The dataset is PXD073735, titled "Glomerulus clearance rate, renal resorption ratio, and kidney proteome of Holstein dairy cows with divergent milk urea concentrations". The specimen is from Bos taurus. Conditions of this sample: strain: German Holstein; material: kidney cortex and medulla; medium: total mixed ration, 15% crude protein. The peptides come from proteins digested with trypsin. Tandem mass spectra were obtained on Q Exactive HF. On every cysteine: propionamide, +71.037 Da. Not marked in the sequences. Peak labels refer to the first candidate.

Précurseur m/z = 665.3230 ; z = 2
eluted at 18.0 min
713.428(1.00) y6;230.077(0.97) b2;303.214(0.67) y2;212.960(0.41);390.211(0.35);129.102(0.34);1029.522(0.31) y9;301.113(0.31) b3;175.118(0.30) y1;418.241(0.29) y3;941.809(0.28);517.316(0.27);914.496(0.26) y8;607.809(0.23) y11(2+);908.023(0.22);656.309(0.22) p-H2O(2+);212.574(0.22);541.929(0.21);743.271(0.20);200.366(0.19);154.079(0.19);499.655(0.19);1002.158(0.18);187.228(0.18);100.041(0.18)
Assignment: DNADSNPVVDKR
Match confidence: 99%
Modified residues: none | Formula: C53H88N18O22 | Calculated monoisotopic mass: 1328.6321 Da | Backbone bonds with an ion: 8 of 11 | Protein match: Kinectin 1 (KTN1, A0AAA9SFW6) | Protein's organism: Bos taurus | Precursor neutral mass: 1328.631 Da | Order taken from the database: S5-N6, P7-V9